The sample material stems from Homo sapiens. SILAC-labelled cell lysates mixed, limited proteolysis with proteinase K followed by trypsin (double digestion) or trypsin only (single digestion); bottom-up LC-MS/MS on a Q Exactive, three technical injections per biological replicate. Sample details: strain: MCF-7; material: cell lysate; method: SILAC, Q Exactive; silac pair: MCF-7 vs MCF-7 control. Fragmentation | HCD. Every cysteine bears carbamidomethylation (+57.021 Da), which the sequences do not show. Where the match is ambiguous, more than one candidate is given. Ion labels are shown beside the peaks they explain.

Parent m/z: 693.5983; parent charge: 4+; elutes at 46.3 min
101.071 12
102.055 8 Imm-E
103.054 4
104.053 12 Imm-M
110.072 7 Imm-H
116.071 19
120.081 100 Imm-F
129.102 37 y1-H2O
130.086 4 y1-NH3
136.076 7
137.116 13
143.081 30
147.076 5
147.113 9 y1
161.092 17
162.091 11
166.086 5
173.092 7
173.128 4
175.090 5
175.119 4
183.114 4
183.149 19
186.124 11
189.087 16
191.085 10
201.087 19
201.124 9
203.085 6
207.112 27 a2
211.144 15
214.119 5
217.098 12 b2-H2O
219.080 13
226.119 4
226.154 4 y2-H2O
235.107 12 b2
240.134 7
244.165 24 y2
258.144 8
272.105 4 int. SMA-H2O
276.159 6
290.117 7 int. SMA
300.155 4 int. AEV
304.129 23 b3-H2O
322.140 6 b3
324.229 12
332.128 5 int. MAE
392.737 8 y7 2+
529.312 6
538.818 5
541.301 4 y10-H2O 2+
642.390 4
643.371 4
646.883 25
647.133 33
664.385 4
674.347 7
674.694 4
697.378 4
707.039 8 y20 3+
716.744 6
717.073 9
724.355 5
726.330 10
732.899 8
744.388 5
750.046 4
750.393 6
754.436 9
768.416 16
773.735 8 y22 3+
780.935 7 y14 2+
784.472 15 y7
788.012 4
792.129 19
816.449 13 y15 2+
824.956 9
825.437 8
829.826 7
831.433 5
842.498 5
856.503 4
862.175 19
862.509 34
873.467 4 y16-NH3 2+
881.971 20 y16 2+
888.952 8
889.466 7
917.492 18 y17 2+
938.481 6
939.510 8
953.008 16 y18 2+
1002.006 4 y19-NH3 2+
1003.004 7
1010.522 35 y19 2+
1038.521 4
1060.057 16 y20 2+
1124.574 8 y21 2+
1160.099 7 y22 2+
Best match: FSSMAEVDAAMAARPHSIDGRVVEPK
Estimated probability: 99%
Mods: none
Formula: C118H191N35O38S2
Monoisotopic mass: 2770.3531 Da
Bonds covered: 14 of 25
From protein: Heterogeneous nuclear ribonucleoproteins A2/B1 (HNRNPA2B1, P22626)
Position in protein: 69-94
Protein's organism: Homo sapiens
Measured neutral mass: 2770.364 Da
Order taken from the database: F1-S2, A13-D19, G20-E24